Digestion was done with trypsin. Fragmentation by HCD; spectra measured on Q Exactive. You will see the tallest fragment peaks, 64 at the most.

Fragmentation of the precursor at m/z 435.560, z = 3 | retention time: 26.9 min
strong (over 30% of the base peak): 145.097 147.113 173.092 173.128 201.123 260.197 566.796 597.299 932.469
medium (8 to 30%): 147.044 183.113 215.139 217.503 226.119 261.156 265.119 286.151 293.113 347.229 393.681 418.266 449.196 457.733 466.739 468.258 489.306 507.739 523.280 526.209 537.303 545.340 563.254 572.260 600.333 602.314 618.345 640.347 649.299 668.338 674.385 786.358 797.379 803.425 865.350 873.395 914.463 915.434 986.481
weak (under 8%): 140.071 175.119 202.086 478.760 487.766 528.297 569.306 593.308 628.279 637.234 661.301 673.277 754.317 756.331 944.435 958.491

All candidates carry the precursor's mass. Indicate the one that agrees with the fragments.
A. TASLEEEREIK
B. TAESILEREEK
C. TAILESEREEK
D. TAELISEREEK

The peptide is TASLEEEREIK (A). Totals of matched b and y ions: 11 for A, 5 for B, 5 for C and 5 for D.

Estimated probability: 99%
Fragment annotation: 145.10 is a2; 147.11 is y1; 173.09 is b2; 173.13 is SL-CO internal; 183.11 is SL-H2O internal; 201.12 is SL internal; 260.20 is y2; 286.15 is ER internal; 457.73 is y7-H2O++; 466.74 is y7++; 523.28 is y8++; 545.34 is y4; 566.80 is y9++; 593.31 is y10-H2O++; 602.31 is y10++; 674.39 is y5; 803.43 is y6; 914.46 is y7-H2O; 915.43 is y7-NH3; 932.47 is y7